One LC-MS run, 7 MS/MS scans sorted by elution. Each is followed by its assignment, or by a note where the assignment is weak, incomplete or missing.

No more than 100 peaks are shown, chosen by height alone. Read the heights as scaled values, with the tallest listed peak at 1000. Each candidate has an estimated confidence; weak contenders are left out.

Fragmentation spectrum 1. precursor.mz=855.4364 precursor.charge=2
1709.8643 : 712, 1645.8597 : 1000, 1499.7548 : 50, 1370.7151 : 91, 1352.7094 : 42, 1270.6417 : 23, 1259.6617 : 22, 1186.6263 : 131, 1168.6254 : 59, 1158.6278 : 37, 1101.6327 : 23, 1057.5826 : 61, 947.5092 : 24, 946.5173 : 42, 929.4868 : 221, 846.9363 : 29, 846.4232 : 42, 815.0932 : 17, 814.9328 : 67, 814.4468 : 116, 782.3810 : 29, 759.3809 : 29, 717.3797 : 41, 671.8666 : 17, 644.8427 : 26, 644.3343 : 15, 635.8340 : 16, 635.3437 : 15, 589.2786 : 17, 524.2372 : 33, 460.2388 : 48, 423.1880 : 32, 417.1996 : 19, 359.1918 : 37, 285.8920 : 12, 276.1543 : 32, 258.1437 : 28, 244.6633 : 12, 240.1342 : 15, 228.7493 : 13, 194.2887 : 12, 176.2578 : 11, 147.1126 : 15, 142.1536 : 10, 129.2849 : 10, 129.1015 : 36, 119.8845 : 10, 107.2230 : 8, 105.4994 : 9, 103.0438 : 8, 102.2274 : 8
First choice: none found

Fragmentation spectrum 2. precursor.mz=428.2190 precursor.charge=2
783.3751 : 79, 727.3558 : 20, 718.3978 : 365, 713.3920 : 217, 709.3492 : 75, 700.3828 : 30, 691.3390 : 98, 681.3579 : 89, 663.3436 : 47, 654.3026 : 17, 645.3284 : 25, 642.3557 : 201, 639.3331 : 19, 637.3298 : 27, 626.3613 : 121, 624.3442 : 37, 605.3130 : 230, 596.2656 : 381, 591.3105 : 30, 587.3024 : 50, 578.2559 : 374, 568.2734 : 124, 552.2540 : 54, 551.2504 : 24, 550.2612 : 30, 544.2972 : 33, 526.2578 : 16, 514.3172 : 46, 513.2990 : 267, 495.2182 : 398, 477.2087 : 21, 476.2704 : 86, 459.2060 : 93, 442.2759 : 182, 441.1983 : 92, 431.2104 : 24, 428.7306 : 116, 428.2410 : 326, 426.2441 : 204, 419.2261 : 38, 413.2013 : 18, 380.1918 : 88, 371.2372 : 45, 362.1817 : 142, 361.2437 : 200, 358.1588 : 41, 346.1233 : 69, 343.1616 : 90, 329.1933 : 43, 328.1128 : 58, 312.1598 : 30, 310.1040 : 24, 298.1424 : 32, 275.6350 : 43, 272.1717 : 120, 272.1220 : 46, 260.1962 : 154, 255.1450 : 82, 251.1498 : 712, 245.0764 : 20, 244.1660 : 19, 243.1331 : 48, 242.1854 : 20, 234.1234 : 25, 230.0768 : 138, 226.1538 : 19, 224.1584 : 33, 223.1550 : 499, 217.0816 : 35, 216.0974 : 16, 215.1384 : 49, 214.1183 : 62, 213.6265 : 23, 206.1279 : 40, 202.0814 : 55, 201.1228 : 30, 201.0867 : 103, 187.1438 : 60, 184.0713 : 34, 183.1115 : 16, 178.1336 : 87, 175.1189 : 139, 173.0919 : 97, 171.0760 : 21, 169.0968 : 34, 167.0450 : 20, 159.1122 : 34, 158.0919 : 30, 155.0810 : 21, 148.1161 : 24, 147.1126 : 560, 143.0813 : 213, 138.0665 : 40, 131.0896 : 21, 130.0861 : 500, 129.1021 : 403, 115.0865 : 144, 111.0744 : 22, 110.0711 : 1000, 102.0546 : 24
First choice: NDISPPGR
Confidence: 0.55
Could also be: something else (confidence 0.45)
Identified fragments: 175.1189 y1, 329.1933 y3, 426.2441 y4, 213.6265 y4^2, 626.3613 y6, 230.0768 b2, 343.1616 b3, 158.0919 y1-NH3, 202.0814 a2
Further peaks fit a co-eluting peptide: HLEDTLK, charge 2, m/z 428.23; its peaks: 147.1126 y1, 251.1498 b2, 260.1962 y2, 361.2437 y3, 380.1918 b3, 476.2704 y4, 495.2182 b4, 596.2656 b5, 605.3130 y5, 709.3492 b6, 718.3978 y6

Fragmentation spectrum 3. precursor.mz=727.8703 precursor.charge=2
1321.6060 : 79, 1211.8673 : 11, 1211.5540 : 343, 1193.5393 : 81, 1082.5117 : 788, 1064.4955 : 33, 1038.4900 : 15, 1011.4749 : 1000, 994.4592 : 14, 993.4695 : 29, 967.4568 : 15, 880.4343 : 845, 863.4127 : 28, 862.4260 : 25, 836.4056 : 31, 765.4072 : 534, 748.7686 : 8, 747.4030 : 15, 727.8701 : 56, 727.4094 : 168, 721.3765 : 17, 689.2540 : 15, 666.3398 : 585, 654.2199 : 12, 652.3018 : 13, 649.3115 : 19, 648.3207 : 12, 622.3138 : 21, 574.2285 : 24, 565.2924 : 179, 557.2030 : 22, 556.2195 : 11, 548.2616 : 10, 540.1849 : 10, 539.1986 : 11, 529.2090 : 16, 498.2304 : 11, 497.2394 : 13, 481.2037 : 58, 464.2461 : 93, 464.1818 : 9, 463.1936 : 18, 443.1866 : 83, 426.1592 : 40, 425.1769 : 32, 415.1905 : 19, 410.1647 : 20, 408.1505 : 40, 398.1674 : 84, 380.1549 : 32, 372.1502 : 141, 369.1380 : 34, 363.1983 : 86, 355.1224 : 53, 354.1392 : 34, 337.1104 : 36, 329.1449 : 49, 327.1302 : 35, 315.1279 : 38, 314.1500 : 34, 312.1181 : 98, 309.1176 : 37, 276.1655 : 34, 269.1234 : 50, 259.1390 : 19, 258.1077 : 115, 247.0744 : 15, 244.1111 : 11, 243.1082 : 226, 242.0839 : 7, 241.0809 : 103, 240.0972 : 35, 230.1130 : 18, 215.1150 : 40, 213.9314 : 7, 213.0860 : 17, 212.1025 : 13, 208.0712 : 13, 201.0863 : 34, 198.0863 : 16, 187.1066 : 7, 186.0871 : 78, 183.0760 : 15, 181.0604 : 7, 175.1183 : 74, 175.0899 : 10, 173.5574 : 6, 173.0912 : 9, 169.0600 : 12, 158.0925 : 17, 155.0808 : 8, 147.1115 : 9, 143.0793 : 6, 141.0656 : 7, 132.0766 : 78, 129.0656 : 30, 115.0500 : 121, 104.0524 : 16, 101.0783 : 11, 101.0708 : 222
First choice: unidentified

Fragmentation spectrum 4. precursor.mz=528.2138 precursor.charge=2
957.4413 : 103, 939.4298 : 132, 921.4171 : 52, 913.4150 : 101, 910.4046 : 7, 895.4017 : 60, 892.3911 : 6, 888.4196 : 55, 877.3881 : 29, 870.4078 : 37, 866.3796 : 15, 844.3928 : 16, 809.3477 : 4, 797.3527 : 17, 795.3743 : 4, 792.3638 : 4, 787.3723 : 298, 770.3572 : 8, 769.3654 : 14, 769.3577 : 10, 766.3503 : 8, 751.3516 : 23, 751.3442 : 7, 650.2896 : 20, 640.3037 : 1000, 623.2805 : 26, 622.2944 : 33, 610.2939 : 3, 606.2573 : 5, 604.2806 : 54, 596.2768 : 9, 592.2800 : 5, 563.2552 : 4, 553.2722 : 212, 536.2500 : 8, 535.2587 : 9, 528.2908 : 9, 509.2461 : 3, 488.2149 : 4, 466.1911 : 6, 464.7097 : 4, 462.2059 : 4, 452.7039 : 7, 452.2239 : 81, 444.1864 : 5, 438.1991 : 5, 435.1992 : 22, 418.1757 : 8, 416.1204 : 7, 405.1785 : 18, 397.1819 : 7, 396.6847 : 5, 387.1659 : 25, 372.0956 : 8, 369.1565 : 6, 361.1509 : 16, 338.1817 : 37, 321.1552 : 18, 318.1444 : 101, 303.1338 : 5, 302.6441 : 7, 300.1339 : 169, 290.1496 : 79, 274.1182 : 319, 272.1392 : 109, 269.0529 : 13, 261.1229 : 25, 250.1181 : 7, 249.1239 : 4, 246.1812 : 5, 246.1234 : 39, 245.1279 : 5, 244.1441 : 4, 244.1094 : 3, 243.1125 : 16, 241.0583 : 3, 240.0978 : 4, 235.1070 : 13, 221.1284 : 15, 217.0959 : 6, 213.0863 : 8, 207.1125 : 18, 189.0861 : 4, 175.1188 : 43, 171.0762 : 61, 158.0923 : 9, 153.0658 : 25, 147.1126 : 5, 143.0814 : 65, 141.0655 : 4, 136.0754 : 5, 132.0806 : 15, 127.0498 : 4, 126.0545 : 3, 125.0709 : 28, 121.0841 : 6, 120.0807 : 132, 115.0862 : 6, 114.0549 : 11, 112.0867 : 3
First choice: no reliable match

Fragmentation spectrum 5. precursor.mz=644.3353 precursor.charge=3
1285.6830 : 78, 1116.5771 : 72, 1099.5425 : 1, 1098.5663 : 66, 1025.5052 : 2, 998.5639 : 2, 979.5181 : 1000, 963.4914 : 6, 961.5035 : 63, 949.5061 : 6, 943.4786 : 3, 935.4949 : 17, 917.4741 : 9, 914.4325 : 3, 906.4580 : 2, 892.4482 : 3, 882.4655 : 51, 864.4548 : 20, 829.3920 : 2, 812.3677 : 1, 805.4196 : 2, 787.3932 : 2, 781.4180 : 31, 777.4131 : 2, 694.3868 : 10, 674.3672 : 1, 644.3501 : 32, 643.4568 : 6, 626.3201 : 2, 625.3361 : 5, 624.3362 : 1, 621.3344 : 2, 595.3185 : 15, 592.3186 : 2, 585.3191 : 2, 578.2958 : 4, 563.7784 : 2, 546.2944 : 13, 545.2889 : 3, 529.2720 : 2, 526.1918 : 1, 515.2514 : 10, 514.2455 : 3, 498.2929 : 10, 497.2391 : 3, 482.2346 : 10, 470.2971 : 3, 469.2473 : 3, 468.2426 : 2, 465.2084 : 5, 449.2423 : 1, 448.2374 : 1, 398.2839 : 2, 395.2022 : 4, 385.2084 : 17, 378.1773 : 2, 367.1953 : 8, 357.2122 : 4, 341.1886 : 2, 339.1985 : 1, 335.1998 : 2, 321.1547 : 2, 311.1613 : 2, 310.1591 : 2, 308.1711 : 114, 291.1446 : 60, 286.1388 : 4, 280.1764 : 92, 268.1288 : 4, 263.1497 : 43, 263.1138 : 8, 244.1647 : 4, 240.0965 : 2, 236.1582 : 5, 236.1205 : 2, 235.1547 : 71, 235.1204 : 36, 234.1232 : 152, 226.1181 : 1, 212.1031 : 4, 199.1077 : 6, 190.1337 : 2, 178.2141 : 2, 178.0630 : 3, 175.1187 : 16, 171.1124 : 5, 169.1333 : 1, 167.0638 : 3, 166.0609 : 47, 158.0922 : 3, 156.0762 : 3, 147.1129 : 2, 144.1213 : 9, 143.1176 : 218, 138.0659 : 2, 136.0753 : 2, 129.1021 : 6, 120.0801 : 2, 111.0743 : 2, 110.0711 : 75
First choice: unassigned

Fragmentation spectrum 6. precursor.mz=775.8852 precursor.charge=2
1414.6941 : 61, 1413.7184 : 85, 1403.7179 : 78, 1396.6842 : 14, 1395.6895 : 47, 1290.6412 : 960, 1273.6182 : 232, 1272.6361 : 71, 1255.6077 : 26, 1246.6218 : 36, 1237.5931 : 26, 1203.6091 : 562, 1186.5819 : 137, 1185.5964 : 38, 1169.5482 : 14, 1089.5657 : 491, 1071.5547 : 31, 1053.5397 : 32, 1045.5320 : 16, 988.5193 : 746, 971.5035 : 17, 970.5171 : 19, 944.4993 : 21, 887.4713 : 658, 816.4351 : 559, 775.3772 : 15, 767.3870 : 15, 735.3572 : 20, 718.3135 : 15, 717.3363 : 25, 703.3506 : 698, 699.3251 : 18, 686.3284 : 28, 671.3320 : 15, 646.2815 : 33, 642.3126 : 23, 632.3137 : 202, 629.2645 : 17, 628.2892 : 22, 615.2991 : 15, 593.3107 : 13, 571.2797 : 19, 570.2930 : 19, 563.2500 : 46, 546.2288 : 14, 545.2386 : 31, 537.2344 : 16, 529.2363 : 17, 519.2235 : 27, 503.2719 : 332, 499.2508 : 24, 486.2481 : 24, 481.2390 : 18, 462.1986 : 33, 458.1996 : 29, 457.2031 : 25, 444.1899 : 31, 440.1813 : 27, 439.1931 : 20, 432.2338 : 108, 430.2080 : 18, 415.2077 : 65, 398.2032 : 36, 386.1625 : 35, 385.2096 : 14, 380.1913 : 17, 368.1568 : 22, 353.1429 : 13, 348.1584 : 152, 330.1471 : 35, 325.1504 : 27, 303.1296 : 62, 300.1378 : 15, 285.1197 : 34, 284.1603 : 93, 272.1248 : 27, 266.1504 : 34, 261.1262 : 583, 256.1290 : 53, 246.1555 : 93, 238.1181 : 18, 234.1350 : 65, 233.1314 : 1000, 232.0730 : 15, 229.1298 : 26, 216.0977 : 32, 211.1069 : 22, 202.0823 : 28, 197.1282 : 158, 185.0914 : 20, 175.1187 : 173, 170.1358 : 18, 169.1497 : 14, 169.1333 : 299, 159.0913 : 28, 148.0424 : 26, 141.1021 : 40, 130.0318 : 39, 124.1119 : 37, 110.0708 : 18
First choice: not identified

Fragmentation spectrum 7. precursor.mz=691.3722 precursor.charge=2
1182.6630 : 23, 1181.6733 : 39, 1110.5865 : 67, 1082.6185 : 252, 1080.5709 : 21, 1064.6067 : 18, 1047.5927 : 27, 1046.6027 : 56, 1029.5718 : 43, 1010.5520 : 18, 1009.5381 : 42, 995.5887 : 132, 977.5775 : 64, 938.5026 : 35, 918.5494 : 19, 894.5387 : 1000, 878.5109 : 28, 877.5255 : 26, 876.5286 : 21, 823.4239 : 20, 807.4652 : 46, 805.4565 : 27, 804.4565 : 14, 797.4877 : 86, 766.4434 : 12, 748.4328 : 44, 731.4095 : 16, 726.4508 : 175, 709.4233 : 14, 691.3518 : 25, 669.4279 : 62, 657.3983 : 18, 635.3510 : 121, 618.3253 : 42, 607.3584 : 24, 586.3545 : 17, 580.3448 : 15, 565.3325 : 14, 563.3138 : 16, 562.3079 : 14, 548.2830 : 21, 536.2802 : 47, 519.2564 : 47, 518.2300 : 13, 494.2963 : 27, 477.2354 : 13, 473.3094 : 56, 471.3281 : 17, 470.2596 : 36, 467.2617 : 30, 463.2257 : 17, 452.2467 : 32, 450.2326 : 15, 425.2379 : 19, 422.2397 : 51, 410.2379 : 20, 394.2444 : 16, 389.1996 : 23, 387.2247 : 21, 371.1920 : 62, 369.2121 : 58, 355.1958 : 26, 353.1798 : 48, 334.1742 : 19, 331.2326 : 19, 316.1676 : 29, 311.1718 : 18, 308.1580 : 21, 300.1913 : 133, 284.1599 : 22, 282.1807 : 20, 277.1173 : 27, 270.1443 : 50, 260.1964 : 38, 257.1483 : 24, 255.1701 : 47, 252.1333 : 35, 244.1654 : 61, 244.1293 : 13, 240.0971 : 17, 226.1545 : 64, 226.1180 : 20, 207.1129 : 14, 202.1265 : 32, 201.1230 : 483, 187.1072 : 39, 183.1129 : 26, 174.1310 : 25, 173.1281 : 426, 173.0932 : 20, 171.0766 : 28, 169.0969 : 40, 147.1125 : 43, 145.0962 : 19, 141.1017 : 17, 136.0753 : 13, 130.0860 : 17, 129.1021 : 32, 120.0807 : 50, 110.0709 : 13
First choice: none found
Part of the spectrum fits: SLVSTPAGPVNVLK, charge 2, m/z 691.41; its peaks: 147.1125 y1, 201.1230 b2, 260.1964 y2, 300.1913 b3, 387.2247 b4, 473.3094 y4, 669.4279 y6, 726.4508 y7, 797.4877 y8, 894.5387 y9, 995.5887 y10, 1082.6185 y11

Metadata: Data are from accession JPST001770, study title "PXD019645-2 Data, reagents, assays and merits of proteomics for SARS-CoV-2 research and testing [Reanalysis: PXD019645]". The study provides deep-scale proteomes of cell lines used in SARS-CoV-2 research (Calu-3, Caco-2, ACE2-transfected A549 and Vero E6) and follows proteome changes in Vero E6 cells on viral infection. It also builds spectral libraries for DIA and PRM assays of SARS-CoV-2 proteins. The sample was digested using trypsin. Instrument = Orbitrap Fusion Lumos.